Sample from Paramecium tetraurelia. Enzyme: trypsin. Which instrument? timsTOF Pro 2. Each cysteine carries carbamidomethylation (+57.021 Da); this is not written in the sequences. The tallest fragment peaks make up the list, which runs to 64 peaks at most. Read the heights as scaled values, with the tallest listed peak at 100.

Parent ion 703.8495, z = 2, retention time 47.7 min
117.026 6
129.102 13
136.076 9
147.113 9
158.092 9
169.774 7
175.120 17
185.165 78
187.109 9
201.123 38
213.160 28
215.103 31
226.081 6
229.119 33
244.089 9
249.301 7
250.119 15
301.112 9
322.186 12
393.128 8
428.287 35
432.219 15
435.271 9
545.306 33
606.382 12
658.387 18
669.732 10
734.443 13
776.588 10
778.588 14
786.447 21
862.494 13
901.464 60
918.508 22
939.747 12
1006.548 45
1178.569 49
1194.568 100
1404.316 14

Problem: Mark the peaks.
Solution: {"y1": 175.120, "y3": 432.219, "y4": 545.306, "y5": 658.387, "y6": 786.447, "y7": 901.464, "y9": 1178.569, "b2": 229.119, "y1-NH3": 158.092, "a2": 201.123, "Imm-Y": 136.076}

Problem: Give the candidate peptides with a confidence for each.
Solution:
1. VENYDQILQER [very strong]

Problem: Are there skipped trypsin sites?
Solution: None.

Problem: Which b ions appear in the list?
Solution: b2.

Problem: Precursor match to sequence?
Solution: The calculated m/z comes out at 703.8492, for an error of +0.5 ppm.

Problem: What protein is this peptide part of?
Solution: Glutathione S-transferase (GSPATT00029837001, A0BKY9), residues 195 to 205; it is shared, with other genes numbering 1.